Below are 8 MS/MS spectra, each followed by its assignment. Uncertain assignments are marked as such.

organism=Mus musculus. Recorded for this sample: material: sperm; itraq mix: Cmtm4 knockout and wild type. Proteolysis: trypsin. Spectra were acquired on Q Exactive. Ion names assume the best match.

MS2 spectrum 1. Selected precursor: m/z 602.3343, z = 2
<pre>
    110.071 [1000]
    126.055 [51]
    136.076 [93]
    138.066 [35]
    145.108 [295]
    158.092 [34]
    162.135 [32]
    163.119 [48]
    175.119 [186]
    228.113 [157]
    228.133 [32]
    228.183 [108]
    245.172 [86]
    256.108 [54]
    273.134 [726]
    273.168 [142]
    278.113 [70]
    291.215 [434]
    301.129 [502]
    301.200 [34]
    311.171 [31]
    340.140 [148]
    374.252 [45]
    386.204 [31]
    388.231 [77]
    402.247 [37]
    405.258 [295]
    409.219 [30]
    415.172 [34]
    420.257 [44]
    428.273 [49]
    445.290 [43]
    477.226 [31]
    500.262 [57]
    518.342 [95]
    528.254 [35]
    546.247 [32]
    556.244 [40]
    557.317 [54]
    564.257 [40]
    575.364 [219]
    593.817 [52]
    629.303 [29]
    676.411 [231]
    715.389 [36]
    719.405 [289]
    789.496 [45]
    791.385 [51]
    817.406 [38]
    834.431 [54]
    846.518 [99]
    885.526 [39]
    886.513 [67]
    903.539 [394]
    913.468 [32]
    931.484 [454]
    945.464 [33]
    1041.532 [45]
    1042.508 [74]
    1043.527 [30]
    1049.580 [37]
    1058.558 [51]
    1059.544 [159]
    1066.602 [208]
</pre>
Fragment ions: {"y1 +K[iTRAQ4plex]": 291.215, "y2 +N": 405.258, "y3 +L": 518.342, "y4 +G": 575.364, "y5 +T": 676.411, "y6 +L": 789.496, "y7 +G": 846.518, "y8 +G": 903.539, "y9 +Y": 1066.602, "b2 +HY": 301.129, "b4 +GG": 415.172, "b5 +L": 528.254, "b6 +T": 629.303, "y2-NH3": 388.231, "y8-H2O": 885.526, "y8-NH3": 886.513, "y9-NH3": 1049.580, "b3-H2O": 340.140, "a2": 273.134, "a5": 500.262, "precursor-NH3^2+": 593.817, "int(LN)": 228.133, "int(YGG)": 278.113, "int(TGLN)": 386.204, "imm(H)": 110.071, "imm(Y)": 136.076, "cleaved tag": 145.108}
Sequence: HYGGLTGLNK[iTRAQ4plex] (99%)
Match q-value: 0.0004
Order not shown by the fragments: none

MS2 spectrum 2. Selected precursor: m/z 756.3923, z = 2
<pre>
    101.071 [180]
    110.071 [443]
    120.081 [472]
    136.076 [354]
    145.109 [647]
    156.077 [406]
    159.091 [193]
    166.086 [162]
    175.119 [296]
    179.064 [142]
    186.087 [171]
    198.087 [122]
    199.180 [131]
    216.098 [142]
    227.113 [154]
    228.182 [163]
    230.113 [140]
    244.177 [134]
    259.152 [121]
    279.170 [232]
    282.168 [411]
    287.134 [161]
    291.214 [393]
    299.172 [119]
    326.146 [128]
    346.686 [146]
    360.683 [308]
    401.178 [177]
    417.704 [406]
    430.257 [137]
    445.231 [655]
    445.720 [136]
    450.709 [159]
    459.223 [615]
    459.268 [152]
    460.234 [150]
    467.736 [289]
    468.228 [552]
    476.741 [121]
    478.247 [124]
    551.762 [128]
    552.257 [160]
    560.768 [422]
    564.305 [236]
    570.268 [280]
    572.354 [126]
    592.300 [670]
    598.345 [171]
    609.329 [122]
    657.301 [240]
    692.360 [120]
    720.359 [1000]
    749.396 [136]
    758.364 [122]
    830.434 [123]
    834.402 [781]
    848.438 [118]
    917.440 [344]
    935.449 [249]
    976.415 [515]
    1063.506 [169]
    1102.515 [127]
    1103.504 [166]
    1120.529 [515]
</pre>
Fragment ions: {"y1 +F": 166.086, "y2 +I": 279.170, "b1 +[iTRAQ4plex]-H": 282.168, "b2 +Y": 445.231, "b3 +F": 592.300, "b4 +Q": 720.359, "b5 +N": 834.402, "b5^2+": 417.704, "b6 +T": 935.449, "b6^2+": 468.228, "b7 +Q": 1063.506, "b8 +G": 1120.529, "b8^2+": 560.768, "b6-H2O": 917.440, "b6-H2O^2+": 459.223, "b8-H2O": 1102.515, "b8-NH3": 1103.504, "b8-H2O^2+": 551.762, "b8-NH3^2+": 552.257, "a3": 564.305, "a4": 692.360, "int(QG)": 186.087, "int(NT-H2O)": 198.087, "int(NT)": 216.098, "int(TQ)": 230.113, "int(TQG)": 287.134, "int(QGL)": 299.172, "int(NTQG)": 401.178, "imm(Q)": 101.071, "imm(H)": 110.071, "imm(F)": 120.081, "imm(Y)": 136.076, "cleaved tag": 145.109}
Sequence: [iTRAQ4plex]-HYFQNTQGLIF (99%)
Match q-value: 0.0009
Order not shown by the fragments: none

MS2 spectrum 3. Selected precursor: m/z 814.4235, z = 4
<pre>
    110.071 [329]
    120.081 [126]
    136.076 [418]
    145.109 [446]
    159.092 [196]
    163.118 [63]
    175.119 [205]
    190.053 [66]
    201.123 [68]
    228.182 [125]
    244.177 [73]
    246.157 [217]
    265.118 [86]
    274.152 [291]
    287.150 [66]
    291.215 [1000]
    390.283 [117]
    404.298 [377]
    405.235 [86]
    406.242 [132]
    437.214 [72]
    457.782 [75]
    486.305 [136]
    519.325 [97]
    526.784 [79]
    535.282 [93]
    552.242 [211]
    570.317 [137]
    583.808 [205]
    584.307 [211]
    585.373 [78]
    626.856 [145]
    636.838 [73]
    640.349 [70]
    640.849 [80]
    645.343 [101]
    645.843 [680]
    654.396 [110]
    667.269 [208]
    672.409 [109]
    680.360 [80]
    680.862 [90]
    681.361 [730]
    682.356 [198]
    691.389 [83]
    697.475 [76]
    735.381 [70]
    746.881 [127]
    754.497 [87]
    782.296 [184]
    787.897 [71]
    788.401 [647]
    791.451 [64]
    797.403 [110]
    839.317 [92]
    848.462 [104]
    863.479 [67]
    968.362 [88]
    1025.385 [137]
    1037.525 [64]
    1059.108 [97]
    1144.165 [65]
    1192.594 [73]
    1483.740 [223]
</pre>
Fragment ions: {"y1 +K[iTRAQ4plex]": 291.215, "y2 +D": 406.242, "y3 +E": 535.282, "y4 +F": 682.356, "y7^2+ +ANK[iTRAQ4plex]": 570.317, "y8^2+ +L": 626.856, "y15^2+": 1059.108, "y17^2+ +GI": 1144.165, "y20^3+ +N[Deamidated]GE": 863.479, "b1 +[iTRAQ4plex]-E": 274.152, "b2 +Y": 437.214, "b3 +D": 552.242, "b4 +D": 667.269, "b5 +N[Deamidated]": 782.296, "b6 +G": 839.317, "b7 +E": 968.362, "b8 +G": 1025.385, "y11-H2O^2+": 791.451, "a1": 246.157, "imm(H)": 110.071, "imm(F)": 120.081, "imm(Y)": 136.076, "cleaved tag": 145.109}
Sequence: [iTRAQ4plex]-EYDDN[Deamidated]GEGITIFRPLHLANK[iTRAQ4plex]FEDK[iTRAQ4plex] (99%)
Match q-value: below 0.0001
Order not shown by the fragments: T10-H16, A18-K20

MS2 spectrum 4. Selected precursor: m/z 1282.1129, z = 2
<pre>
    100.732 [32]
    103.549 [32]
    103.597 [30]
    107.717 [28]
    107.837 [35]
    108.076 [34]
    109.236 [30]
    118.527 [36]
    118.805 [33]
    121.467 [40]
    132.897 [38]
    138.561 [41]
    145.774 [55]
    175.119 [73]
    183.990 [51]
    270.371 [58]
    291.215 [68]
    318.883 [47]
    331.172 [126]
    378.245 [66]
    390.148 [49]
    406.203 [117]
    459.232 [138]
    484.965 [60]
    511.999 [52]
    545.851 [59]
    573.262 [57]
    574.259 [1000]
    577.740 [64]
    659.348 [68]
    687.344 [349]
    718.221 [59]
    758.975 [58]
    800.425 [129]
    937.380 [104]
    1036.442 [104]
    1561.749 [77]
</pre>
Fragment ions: {"y1 +R": 175.119, "y4 +GSS": 406.203, "y8": 937.380, "y9 +V": 1036.442, "y14": 1561.749, "b2 +[iTRAQ4plex]-GE": 331.172, "b3 +Q": 459.232, "b4 +D": 574.259, "b5 +L": 687.344, "b6 +I": 800.425, "a5": 659.348}
Sequence: [iTRAQ4plex]-GEQDLISN[Deamidated]GQQVLVC[Carbamidomethyl]NQEGSSR (85%); alternatively something else (15%)
Order not shown by the fragments: G1-E2, S7-N8, G9-L13, C15-E18, G19-S21

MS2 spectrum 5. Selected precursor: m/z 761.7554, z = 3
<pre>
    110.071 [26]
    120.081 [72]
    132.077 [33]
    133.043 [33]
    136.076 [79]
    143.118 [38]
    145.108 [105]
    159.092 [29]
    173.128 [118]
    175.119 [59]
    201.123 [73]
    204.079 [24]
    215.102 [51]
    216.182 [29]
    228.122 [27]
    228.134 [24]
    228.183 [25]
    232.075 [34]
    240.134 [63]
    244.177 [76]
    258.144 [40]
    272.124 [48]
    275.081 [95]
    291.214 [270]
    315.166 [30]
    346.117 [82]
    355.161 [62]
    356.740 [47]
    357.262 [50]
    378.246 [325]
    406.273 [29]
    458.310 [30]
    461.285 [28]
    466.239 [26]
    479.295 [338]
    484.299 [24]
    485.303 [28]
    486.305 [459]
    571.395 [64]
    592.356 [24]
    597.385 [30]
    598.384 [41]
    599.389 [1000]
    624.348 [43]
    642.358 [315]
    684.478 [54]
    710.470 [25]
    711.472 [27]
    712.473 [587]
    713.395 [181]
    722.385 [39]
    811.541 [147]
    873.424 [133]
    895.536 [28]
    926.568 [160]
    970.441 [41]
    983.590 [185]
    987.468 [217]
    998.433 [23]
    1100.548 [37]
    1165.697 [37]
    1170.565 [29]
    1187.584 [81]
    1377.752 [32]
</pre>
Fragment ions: {"y1 +K[iTRAQ4plex]": 291.214, "y2 +S": 378.246, "y3 +T": 479.295, "y4 +Y": 642.358, "y5 +A": 713.395, "y6 +C[Carbamidomethyl]": 873.424, "y7 +N": 987.468, "y8 +I": 1100.548, "y9 +S": 1187.584, "b1 +[iTRAQ4plex]-V": 244.177, "b2 +L": 357.262, "b3 +E": 486.305, "b4 +L": 599.389, "b5 +I": 712.473, "b6 +V": 811.541, "b7 +N[Deamidated]": 926.568, "b8 +G": 983.590, "y3-H2O": 461.285, "y4-H2O": 624.348, "y7-NH3": 970.441, "y9-NH3": 1170.565, "b10-H2O": 1165.697, "a1": 216.182, "a3": 458.310, "a4": 571.395, "a5": 684.478, "int(IS-CO)": 173.128, "int(IS)": 201.123, "int(C[Carbamidomethyl]A-CO)": 204.079, "int(VN[Deamidated])": 215.102, "int(IN)": 228.134, "int(C[Carbamidomethyl]A)": 232.075, "int(GIS-H2O)": 240.134, "int(GIS)": 258.144, "int(VN[Deamidated]G)": 272.124, "int(NC[Carbamidomethyl])": 275.081, "int(SIN)": 315.166, "int(NC[Carbamidomethyl]A)": 346.117, "imm(C(cam))": 133.043, "imm(Y)": 136.076, "cleaved tag": 145.108}
Sequence: [iTRAQ4plex]-VLELIVN[Deamidated]GISINC[Carbamidomethyl]AYTSK[iTRAQ4plex] (99%)
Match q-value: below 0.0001
Order not shown by the fragments: none

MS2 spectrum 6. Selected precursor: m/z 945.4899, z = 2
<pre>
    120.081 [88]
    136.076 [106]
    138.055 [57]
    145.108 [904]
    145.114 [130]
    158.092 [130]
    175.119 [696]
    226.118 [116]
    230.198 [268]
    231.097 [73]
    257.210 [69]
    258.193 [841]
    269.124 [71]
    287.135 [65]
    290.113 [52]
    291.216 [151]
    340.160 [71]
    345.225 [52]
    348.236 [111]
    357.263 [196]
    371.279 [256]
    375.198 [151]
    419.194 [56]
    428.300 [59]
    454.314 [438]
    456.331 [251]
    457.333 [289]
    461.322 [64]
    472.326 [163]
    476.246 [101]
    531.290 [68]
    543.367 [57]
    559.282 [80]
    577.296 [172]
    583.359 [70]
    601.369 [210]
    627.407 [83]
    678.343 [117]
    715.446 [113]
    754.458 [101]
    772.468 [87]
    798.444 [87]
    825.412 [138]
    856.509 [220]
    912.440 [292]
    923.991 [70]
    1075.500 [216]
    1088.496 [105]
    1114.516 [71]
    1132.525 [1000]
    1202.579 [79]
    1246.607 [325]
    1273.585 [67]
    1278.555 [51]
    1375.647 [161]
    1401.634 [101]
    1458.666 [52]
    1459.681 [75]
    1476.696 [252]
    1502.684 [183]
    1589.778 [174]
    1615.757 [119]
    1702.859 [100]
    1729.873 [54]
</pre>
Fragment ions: {"y1 +R": 175.119, "y3 +AE": 375.198, "y4 +T": 476.246, "y5 +T": 577.296, "y6 +T": 678.343, "y7 +F": 825.412, "y8 +S": 912.440, "y9 +Y": 1075.500, "y10 +G": 1132.525, "b1 +[iTRAQ4plex]-I": 258.193, "b2 +L": 371.279, "b3 +T": 472.326, "b4 +E": 601.369, "y1-NH3": 158.092, "y2-NH3": 287.135, "y5-H2O": 559.282, "y10-H2O": 1114.516, "b3-H2O": 454.314, "b4-H2O": 583.359, "a1": 230.198, "int(TE)": 231.097, "imm(F)": 120.081, "imm(Y)": 136.076, "cleaved tag": 145.108}
Sequence: [iTRAQ4plex]-ILTERGYSFTTTAER isolated at M+1 (90%)
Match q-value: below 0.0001
Order not shown by the fragments: A13-E14

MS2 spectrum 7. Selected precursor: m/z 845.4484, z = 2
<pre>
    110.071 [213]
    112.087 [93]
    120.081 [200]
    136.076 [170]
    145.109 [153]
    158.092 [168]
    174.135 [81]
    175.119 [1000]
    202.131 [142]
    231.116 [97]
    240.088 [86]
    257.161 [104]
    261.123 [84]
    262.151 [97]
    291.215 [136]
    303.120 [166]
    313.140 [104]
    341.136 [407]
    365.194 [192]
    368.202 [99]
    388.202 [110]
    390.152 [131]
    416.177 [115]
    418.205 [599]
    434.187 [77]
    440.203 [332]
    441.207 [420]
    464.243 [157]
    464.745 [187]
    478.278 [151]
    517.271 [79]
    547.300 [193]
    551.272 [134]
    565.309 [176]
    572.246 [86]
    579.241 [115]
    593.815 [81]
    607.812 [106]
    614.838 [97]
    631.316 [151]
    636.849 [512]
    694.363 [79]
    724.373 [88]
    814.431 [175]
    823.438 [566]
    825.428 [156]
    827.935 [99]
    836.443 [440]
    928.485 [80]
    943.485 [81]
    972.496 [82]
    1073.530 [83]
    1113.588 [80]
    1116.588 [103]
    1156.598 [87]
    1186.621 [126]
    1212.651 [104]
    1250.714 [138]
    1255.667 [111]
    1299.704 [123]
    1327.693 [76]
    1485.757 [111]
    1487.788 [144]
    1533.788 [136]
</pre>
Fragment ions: none
Sequence: unidentified

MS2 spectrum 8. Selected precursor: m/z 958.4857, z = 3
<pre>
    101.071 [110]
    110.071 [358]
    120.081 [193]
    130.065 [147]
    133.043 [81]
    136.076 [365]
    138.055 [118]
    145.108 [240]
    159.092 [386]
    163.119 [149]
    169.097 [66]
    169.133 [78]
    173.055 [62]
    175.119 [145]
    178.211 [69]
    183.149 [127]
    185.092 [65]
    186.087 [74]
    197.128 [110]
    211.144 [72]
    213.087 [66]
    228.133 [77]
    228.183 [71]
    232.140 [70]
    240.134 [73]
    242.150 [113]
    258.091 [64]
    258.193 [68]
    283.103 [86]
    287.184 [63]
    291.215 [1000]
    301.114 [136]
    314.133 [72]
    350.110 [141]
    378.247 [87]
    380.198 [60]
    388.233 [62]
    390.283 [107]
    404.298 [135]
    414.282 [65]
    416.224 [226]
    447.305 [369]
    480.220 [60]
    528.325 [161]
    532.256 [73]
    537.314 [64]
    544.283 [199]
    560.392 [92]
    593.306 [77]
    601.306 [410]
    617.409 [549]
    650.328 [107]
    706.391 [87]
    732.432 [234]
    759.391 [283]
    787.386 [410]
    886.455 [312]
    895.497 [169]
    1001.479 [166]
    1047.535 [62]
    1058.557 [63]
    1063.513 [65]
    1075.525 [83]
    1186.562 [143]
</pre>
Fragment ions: {"y1 +K[iTRAQ4plex]": 291.215, "y2 +V": 390.283, "y3 +G": 447.305, "y4 +I": 560.392, "y5 +G": 617.409, "y6 +N[Deamidated]": 732.432, "y7 +Y": 895.497, "y8 +Y": 1058.557, "b2 +[iTRAQ4plex]-AA": 287.184, "b3 +E": 416.224, "b4 +Q": 544.283, "b5 +G": 601.306, "b6 +W": 787.386, "b7 +V": 886.455, "b8 +D": 1001.479, "b10 +GQ": 1186.562, "a3": 388.233, "a6": 759.391, "int(DG)": 173.055, "int(QG)": 186.087, "int(GIG)": 228.133, "int(QL)": 242.150, "int(DGQ)": 301.114, "imm(Q)": 101.071, "imm(Y)": 136.076, "imm(W)": 159.092, "cleaved tag": 145.108}
Sequence: [iTRAQ4plex]-AAEQGWVDGQLQLGSMYYN[Deamidated]GIGVK[iTRAQ4plex] (99%)
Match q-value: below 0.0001
Order not shown by the fragments: A1-A2, G9-Q10, L11-M16